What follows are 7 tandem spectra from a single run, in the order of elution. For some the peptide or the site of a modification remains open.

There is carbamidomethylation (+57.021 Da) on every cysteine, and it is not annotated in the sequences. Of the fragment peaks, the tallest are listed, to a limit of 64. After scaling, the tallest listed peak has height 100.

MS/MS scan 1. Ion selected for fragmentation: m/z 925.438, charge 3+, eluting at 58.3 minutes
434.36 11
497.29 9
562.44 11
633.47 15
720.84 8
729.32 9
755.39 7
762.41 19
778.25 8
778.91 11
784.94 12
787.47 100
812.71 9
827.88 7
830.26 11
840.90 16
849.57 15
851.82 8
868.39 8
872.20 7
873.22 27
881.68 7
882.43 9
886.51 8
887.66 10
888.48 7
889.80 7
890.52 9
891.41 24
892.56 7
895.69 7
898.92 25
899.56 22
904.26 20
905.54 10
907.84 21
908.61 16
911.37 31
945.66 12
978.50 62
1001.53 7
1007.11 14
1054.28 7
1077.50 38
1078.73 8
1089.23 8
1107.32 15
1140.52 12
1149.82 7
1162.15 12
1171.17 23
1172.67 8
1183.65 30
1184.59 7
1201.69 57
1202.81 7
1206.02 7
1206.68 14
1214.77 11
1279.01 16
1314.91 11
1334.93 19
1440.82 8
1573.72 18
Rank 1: ESVKEEK[Carbamyl]QAEPAAQEVSEEAQSEAK
Assignment confidence: moderate, 75%
Next best: ESVK[Carbamyl]EEKQAEPAAQEVSEEAQSEAK (very low, 15%); other (very low, 10%)
These differ only in where the modification sits.
Protein match: Dihydrolipoyllysine-residue succinyltransferase component of 2-oxoglutarate dehydrogenase complex (odhB, P16263)
Taxon: Bacillus subtilis
Peak labels under the best match:
434.36 11 y4
497.29 9 ?
562.44 11 y5
633.47 15 y6
720.84 8 b13²⁺
729.32 9 ?
755.39 7 ?
762.41 19 y7
778.25 8 ?
778.91 11 ?
784.94 12 b14²⁺
787.47 100 y15²⁺
812.71 9 ?
827.88 7 ?
830.26 11 ?
840.90 16 ?
849.57 15 b15²⁺
851.82 8 y16²⁺
868.39 8 ?
872.20 7 ?
873.22 27 ?
881.68 7 ?
882.43 9 ?
886.51 8 ?
887.66 10 y17²⁺
888.48 7 ?
889.80 7 ?
890.52 9 ?
891.41 24 y8
892.56 7 y8+i
895.69 7 ?
898.92 25 b16²⁺
899.56 22 ?
904.26 20 ?
905.54 10 ?
907.84 21 ?
908.61 16 ?
911.37 31 ?
945.66 12 ?
978.50 62 y9
1001.53 7 b8
1007.11 14 b18²⁺
1054.28 7 ?
1077.50 38 y10
1078.73 8 ?
1089.23 8 ?
1107.32 15 b20²⁺
1140.52 12 ?
1149.82 7 ?
1162.15 12 b21-H2O²⁺
1171.17 23 b21²⁺
1172.67 8 ?
1183.65 30 b10-H2O
1184.59 7 ?
1201.69 57 b10
1202.81 7 b10+i
1206.02 7 ?
1206.68 14 y11
1214.77 11 b22²⁺
1279.01 16 b23²⁺
1314.91 11 ?
1334.93 19 ?
1440.82 8 b13
1573.72 18 y15

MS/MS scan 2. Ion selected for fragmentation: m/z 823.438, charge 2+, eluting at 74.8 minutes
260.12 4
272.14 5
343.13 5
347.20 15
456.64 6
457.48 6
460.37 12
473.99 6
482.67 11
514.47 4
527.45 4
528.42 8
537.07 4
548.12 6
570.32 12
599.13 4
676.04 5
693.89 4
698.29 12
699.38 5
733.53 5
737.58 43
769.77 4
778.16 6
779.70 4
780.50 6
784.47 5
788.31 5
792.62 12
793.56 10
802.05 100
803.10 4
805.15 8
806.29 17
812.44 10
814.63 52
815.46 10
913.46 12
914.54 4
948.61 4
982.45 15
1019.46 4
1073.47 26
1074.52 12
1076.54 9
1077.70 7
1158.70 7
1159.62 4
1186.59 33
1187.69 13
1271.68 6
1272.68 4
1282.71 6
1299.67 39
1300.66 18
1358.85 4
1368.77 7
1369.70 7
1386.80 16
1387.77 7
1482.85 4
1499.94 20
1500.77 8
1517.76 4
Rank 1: [Carbamyl]-EVAARGANTCIISLK
Assignment confidence: high, 90%
Protein match: Glutamine--fructose-6-phosphate aminotransferase [isomerizing] (glmS, P0CI73)
Taxon: Bacillus subtilis
Stretches of unproven order: A4-R5
Peak labels:
260.12 4 y2
272.14 5 b2
343.13 5 b3
347.20 15 y3
456.64 6 ?
457.48 6 ?
460.37 12 y4
473.99 6 ?
482.67 11 ?
514.47 4 ?
527.45 4 ?
528.42 8 ?
537.07 4 ?
548.12 6 ?
570.32 12 b5
599.13 4 ?
676.04 5 ?
693.89 4 b13²⁺
698.29 12 b7
699.38 5 b7+i
733.53 5 y6
737.58 43 y14²⁺
769.77 4 ?
778.16 6 ?
779.70 4 ?
780.50 6 ?
784.47 5 a8
788.31 5 ?
792.62 12 ?
793.56 10 ?
802.05 100 ?
803.10 4 ?
805.15 8 ?
806.29 17 ?
812.44 10 b8
814.63 52 p-H2O²⁺
815.46 10 ?
913.46 12 b9
914.54 4 b9+i
948.61 4 y8
982.45 15 ?
1019.46 4 y9
1073.47 26 b10
1074.52 12 b10+i
1076.54 9 y10
1077.70 7 y10+i
1158.70 7 ?
1159.62 4 ?
1186.59 33 b11
1187.69 13 b11+i
1271.68 6 a12
1272.68 4 ?
1282.71 6 b12-NH3
1299.67 39 b12
1300.66 18 b12+i
1358.85 4 ?
1368.77 7 b13-H2O
1369.70 7 b13-NH3
1386.80 16 b13
1387.77 7 b13+i
1482.85 4 b14-NH3
1499.94 20 b14
1500.77 8 b14+i
1517.76 4 ?

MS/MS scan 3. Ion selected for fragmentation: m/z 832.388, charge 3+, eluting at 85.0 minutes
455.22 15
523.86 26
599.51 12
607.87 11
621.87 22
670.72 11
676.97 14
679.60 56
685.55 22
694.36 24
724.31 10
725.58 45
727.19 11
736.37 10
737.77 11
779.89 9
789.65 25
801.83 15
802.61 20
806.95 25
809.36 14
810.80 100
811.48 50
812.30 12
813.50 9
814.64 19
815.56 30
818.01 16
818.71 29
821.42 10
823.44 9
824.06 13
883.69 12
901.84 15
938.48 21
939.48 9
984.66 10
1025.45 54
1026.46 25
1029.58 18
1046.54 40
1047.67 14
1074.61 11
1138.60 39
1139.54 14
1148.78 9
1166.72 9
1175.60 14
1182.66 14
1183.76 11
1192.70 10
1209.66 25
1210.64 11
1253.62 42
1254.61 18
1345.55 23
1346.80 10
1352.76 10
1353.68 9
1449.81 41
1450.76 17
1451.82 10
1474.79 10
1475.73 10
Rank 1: [Carbamyl]-RISKPEEYPVDLSEDCWSNK
Assignment confidence: low, 55%
Next best: RISK[Carbamyl]PEEYPVDLSEDCWSNK (very low, 15%); other (very low, 30%)
These differ only in where the modification sits.
Peak labels under the best match:
455.22 15 ?
523.86 26 b8²⁺
599.51 12 ?
607.87 11 ?
621.87 22 b10²⁺
670.72 11 ?
676.97 14 y11²⁺
679.60 56 b11²⁺
685.55 22 ?
694.36 24 y5
724.31 10 ?
725.58 45 y12²⁺
727.19 11 ?
736.37 10 ?
737.77 11 ?
779.89 9 ?
789.65 25 ?
801.83 15 ?
802.61 20 ?
806.95 25 y13²⁺
809.36 14 y6
810.80 100 ?
811.48 50 ?
812.30 12 ?
813.50 9 ?
814.64 19 ?
815.56 30 ?
818.01 16 ?
818.71 29 ?
821.42 10 ?
823.44 9 ?
824.06 13 ?
883.69 12 b7
901.84 15 b15²⁺
938.48 21 y7
939.48 9 y7+i
984.66 10 y16²⁺
1025.45 54 y8
1026.46 25 y8+i
1029.58 18 b8-NH3
1046.54 40 b8
1047.67 14 b8+i
1074.61 11 b17²⁺
1138.60 39 y9
1139.54 14 y9+i
1148.78 9 y19²⁺
1166.72 9 ?
1175.60 14 ?
1182.66 14 ?
1183.76 11 ?
1192.70 10 ?
1209.66 25 ?
1210.64 11 ?
1253.62 42 y10
1254.61 18 y10+i
1345.55 23 ?
1346.80 10 ?
1352.76 10 y11
1353.68 9 y11+i
1449.81 41 y12
1450.76 17 y12+i
1451.82 10 ?
1474.79 10 ?
1475.73 10 ?

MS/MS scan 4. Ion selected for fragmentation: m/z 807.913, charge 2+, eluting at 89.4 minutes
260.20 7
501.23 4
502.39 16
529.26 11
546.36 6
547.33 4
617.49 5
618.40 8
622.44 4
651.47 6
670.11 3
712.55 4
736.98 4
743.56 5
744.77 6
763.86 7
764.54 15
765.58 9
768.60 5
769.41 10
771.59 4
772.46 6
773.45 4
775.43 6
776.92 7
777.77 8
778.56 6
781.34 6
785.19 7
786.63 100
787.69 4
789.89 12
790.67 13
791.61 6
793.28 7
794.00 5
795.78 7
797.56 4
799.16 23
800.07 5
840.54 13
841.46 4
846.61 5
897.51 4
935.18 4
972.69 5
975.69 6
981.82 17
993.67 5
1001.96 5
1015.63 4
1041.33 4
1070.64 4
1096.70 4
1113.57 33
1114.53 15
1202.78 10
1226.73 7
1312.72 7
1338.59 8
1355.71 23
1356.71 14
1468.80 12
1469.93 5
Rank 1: [Carbamyl]-TRYSAFAGTDLELK
Assignment confidence: moderate, 75%
Next best: other (very low, 25%)
Peak labels:
260.20 7 y2
501.23 4 ?
502.39 16 y4
529.26 11 ?
546.36 6 ?
547.33 4 ?
617.49 5 y5
618.40 8 ?
622.44 4 b5
651.47 6 ?
670.11 3 ?
712.55 4 ?
736.98 4 ?
743.56 5 ?
744.77 6 ?
763.86 7 ?
764.54 15 ?
765.58 9 ?
768.60 5 ?
769.41 10 b6
771.59 4 ?
772.46 6 ?
773.45 4 ?
775.43 6 y7
776.92 7 ?
777.77 8 ?
778.56 6 ?
781.34 6 ?
785.19 7 ?
786.63 100 ?
787.69 4 ?
789.89 12 ?
790.67 13 ?
791.61 6 ?
793.28 7 ?
794.00 5 ?
795.78 7 ?
797.56 4 ?
799.16 23 p-H2O²⁺
800.07 5 ?
840.54 13 b7
841.46 4 b7+i
846.61 5 y8
897.51 4 b8
935.18 4 ?
972.69 5 ?
975.69 6 ?
981.82 17 ?
993.67 5 y9
1001.96 5 ?
1015.63 4 ?
1041.33 4 ?
1070.64 4 ?
1096.70 4 ?
1113.57 33 b10
1114.53 15 b10+i
1202.78 10 ?
1226.73 7 b11
1312.72 7 ?
1338.59 8 b12-NH3
1355.71 23 b12
1356.71 14 b12+i
1468.80 12 b13
1469.93 5 b13+i

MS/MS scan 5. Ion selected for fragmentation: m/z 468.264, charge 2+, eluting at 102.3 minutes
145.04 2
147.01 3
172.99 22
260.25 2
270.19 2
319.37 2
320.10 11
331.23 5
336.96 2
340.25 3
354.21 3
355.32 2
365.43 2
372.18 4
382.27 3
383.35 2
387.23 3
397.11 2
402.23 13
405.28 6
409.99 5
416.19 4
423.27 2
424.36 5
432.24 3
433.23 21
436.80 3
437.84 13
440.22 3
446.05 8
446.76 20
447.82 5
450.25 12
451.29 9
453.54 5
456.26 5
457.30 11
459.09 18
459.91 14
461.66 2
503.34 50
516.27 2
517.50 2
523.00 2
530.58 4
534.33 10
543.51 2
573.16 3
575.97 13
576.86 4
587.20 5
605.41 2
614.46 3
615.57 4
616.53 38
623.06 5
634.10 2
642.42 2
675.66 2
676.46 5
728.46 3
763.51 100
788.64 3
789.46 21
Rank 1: [Carbamyl]-EFITAAIK
Assignment confidence: high, 90%
Protein match: Pyridoxine kinase (pdxK, P39610)
Taxon: Bacillus subtilis
Stretches of unproven order: none
Peak labels:
145.04 2 a1
147.01 3 y1
172.99 22 b1
260.25 2 y2
270.19 2 ?
319.37 2 ?
320.10 11 b2
331.23 5 y3
336.96 2 ?
340.25 3 ?
354.21 3 ?
355.32 2 ?
365.43 2 ?
372.18 4 ?
382.27 3 ?
383.35 2 ?
387.23 3 ?
397.11 2 ?
402.23 13 y4
405.28 6 a3
409.99 5 ?
416.19 4 ?
423.27 2 ?
424.36 5 ?
432.24 3 ?
433.23 21 b3
436.80 3 ?
437.84 13 ?
440.22 3 ?
446.05 8 ?
446.76 20 ?
447.82 5 ?
450.25 12 ?
451.29 9 ?
453.54 5 ?
456.26 5 ?
457.30 11 ?
459.09 18 p-H2O²⁺
459.91 14 ?
461.66 2 ?
503.34 50 y5
516.27 2 b4-H2O
517.50 2 ?
523.00 2 ?
530.58 4 ?
534.33 10 b4
543.51 2 ?
573.16 3 ?
575.97 13 ?
576.86 4 ?
587.20 5 ?
605.41 2 b5
614.46 3 ?
615.57 4 ?
616.53 38 y6
623.06 5 ?
634.10 2 ?
642.42 2 ?
675.66 2 ?
676.46 5 b6
728.46 3 ?
763.51 100 y7
788.64 3 ?
789.46 21 b7

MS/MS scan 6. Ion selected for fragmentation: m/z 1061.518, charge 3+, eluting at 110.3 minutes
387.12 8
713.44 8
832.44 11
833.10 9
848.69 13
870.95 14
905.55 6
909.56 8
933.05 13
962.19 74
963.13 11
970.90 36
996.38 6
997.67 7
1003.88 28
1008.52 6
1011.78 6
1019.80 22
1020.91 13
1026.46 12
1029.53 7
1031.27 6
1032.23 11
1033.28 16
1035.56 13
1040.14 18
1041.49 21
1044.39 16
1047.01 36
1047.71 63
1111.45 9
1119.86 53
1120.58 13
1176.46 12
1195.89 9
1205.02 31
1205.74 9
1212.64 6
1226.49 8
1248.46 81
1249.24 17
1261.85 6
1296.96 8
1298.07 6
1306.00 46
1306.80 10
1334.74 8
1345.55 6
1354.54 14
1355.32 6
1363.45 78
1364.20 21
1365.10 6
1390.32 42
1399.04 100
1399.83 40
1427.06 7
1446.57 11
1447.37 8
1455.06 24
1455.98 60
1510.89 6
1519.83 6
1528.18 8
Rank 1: [Carbamyl]-MVIADDSGLSIDNLGGRPGVYSARYAGEQK
Assignment confidence: very low, 35%
Next best: other (moderate, 65%)
Peak labels:
387.12 8 b3
713.44 8 y13²⁺
832.44 11 b8
833.10 9 ?
848.69 13 y16²⁺
870.95 14 ?
905.55 6 ?
909.56 8 y26³⁺
933.05 13 y27³⁺
962.19 74 y18²⁺
963.13 11 ?
970.90 36 y28³⁺
996.38 6 ?
997.67 7 ?
1003.88 28 y29³⁺
1008.52 6 ?
1011.78 6 ?
1019.80 22 y19²⁺
1020.91 13 ?
1026.46 12 ?
1029.53 7 ?
1031.27 6 ?
1032.23 11 b10
1033.28 16 ?
1035.56 13 ?
1040.14 18 ?
1041.49 21 ?
1044.39 16 ?
1047.01 36 ?
1047.71 63 ?
1111.45 9 ?
1119.86 53 y21²⁺
1120.58 13 ?
1176.46 12 y22²⁺
1195.89 9 ?
1205.02 31 y23²⁺
1205.74 9 ?
1212.64 6 ?
1226.49 8 ?
1248.46 81 y24²⁺
1249.24 17 ?
1261.85 6 ?
1296.96 8 ?
1298.07 6 ?
1306.00 46 y25²⁺
1306.80 10 ?
1334.74 8 ?
1345.55 6 ?
1354.54 14 ?
1355.32 6 ?
1363.45 78 y26²⁺
1364.20 21 ?
1365.10 6 ?
1390.32 42 b27²⁺
1399.04 100 y27²⁺
1399.83 40 ?
1427.06 7 ?
1446.57 11 ?
1447.37 8 ?
1455.06 24 b28²⁺ or y28²⁺
1455.98 60 ?
1510.89 6 ?
1519.83 6 ?
1528.18 8 ?

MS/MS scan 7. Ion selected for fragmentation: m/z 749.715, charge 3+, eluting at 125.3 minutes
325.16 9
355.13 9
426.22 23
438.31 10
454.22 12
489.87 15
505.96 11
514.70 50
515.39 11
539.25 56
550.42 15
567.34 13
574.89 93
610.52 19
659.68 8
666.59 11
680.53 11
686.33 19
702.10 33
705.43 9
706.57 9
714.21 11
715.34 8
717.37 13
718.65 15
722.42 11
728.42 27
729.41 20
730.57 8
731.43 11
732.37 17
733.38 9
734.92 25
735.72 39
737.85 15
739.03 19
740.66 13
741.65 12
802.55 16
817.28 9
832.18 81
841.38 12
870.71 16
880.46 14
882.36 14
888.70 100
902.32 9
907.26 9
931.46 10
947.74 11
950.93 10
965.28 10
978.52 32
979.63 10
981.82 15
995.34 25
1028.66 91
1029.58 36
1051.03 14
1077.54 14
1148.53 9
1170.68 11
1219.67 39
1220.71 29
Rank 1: [Carbamyl]-NIRFMCLVAAPEGVEELQK
Assignment confidence: very low, 35%
Next best: other (moderate, 65%)
Peak labels:
325.16 9 ?
355.13 9 ?
426.22 23 ?
438.31 10 ?
454.22 12 ?
489.87 15 b7²⁺
505.96 11 ?
514.70 50 y9²⁺
515.39 11 ?
539.25 56 b8²⁺
550.42 15 y10²⁺
567.34 13 ?
574.89 93 b9²⁺
610.52 19 b10²⁺
659.68 8 ?
666.59 11 ?
680.53 11 ?
686.33 19 ?
702.10 33 ?
705.43 9 b5
706.57 9 ?
714.21 11 ?
715.34 8 ?
717.37 13 ?
718.65 15 ?
722.42 11 ?
728.42 27 y6-NH3
729.41 20 ?
730.57 8 ?
731.43 11 ?
732.37 17 ?
733.38 9 ?
734.92 25 ?
735.72 39 ?
737.85 15 ?
739.03 19 ?
740.66 13 ?
741.65 12 ?
802.55 16 y7
817.28 9 ?
832.18 81 ?
841.38 12 ?
870.71 16 ?
880.46 14 ?
882.36 14 ?
888.70 100 ?
902.32 9 ?
907.26 9 ?
931.46 10 y8
947.74 11 ?
950.93 10 ?
965.28 10 ?
978.52 32 b7
979.63 10 b7+i
981.82 15 ?
995.34 25 ?
1028.66 91 y9
1029.58 36 y9+i
1051.03 14 b18²⁺
1077.54 14 b8
1148.53 9 b9
1170.68 11 y11
1219.67 39 b10
1220.71 29 b10+i

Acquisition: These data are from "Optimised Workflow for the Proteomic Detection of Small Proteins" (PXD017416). The sample was obtained from Bacillus subtilis subsp. subtilis str. 168. Conditions of this sample: strain: 168 trp+; material: cells; extract: Lys-C digest; method: LTQ Orbitrap Elite, CID. Fragmented using CID. MS2 resolution: low (0.5 m/z tolerance).